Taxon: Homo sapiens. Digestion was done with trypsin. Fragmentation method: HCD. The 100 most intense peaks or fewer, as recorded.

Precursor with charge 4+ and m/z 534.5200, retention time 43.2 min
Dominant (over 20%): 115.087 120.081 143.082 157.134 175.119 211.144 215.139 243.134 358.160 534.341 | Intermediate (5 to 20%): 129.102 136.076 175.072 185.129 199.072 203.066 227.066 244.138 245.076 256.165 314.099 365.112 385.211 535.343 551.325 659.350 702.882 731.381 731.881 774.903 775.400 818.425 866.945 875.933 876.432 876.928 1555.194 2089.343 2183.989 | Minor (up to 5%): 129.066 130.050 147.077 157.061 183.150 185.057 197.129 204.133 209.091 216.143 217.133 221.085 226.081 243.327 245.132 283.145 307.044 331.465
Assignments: y1 +R 175.119, y8++ 551.325, y10++ +SE 659.350, y11++ +S 702.882, y12++ +G 731.381, y13++ +S 774.903, y14++ +S 818.425, y15++ +D 875.933, b2 +AA 143.082, b3 +L 256.165, b4 +E 385.211, y15-H2O++ 866.945, a2 115.087, internal-LED 358.160, y12++ isotope 731.881, y13++ isotope 775.400, y15++ isotope 876.432, y15++ 2nd isotope 876.928
Ranking:
- AALEDSSGSSELQEIMRRR (confidence 99%)
PTMs: none
Explained intensity: 41%
Cleavages seen: 10 of 18
Residues whose order the peaks leave open: S10-E11, L12-R18